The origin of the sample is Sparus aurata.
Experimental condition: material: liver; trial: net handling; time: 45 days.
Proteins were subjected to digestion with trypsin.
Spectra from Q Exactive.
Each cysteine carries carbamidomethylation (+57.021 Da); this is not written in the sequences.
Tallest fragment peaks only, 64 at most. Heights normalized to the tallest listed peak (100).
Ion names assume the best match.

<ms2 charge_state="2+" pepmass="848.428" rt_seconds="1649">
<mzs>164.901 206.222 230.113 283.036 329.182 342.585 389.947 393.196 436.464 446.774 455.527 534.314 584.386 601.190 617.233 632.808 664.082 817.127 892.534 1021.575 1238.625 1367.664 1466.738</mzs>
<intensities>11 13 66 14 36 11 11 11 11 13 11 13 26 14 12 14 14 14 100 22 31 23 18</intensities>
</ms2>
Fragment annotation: 584.386 y5; 892.534 y8 +PPN; 446.774 y8 2+; 1021.575 y9 +E; 1238.625 y11 +GC; 1367.664 y12 +E; 1466.738 y13 +V; 230.113 b2 +TQ; 329.182 b3 +V
Suggested sequence: TQVEGCEPPNPAIRK - good
Elemental formula: C71H118N22O24S | Share of listed intensity explained: 66% | Source protein: Glycogen [starch] synthase (GYS2, A0A671V625) | Species: Sparus aurata | Measured neutral mass: 1694.841 Da | Residues the ladder does not order: T1-Q2, G5-C6, P8-N10, P11-K15